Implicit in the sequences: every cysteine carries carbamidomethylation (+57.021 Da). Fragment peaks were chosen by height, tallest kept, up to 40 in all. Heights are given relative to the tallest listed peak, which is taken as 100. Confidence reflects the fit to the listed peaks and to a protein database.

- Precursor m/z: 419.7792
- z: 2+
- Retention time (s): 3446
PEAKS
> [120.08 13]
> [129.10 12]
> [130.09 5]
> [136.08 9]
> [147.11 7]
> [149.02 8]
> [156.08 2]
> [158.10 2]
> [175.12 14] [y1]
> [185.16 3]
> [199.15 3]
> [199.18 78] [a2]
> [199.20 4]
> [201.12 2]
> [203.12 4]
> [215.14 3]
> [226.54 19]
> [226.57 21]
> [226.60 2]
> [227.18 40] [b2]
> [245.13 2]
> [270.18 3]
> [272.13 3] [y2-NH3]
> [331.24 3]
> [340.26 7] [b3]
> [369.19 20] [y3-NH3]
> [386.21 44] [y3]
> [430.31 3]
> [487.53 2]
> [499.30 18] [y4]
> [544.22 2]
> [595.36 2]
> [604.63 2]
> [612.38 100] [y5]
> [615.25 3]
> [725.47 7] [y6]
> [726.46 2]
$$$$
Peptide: LILIPNR (secure)
Modified residues: none
Formula: C39H71N11O9
Calculated mass: 837.5436 Da
Precursor error: +0.3 ppm
Backbone bonds with an ion: 5 of 6
Protein match: Mechanosensitive ion channel family protein (CBS1_05145, A0ABX5QRU7)
Protein's organism: Fervidobacterium changbaicum
Neutral mass: 837.544 Da
Order not shown by the fragments: P5-N6

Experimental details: Organism of origin: Fervidobacterium changbaicum. Conditions of this sample: strain: CBS-1; genome: CP026721. Digestion was done with trypsin. The mass spectrometer was Orbitrap Exploris 480.